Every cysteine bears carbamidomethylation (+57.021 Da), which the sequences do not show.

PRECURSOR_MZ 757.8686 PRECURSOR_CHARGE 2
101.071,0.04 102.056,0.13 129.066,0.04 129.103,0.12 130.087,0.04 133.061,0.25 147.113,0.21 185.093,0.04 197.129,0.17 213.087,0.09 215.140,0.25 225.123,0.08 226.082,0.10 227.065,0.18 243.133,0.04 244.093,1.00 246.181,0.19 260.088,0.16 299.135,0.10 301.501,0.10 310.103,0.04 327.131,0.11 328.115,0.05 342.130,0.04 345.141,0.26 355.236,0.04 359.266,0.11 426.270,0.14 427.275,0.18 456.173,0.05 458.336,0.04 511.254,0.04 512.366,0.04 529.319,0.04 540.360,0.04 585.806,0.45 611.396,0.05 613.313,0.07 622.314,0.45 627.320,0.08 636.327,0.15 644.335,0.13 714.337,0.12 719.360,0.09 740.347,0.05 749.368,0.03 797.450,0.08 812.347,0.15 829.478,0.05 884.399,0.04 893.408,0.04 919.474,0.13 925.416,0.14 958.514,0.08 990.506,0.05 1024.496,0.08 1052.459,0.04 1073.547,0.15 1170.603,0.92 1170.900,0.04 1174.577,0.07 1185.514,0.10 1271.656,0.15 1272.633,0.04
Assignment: DQTPDENEQVIVK (high, 99%)
Modifications: none | Molecular formula: C63H103N17O26 | Share of listed intensity explained: 56% | Organism: Gallus gallus | Observed mass: 1513.723 Da
Annotated peaks: 101.07 = immonium Q; 102.06 = immonium E; 129.10 = y1-H2O; 130.09 = y1-NH3; 147.11 = y1; 185.09 = internal PD-CO; 213.09 = internal PD; 226.08 = b2-H2O; 227.07 = b2-NH3; 244.09 = b2; 246.18 = y2; 327.13 = b3-H2O; 328.12 = b3-NH3; 342.13 = internal PDE; 345.14 = b3; 359.27 = y3; 456.17 = internal PDEN; 458.34 = y4; 585.81 = y10(2+); 627.32 = y11-H2O(2+); 636.33 = y11(2+); 829.48 = y7; 958.51 = y8; 1073.55 = y9; 1170.60 = y10; 1271.66 = y11

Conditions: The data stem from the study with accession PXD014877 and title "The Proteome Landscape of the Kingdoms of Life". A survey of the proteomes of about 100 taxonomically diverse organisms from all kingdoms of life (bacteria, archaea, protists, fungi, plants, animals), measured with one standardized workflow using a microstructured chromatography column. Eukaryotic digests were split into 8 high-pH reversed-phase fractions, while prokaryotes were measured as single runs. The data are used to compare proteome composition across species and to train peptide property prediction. Sample conditions: organism: Gallus gallus; fraction: high-pH fraction 7. The enzyme used for digestion was trypsin. Instrument = Q Exactive; fragmentation = HCD.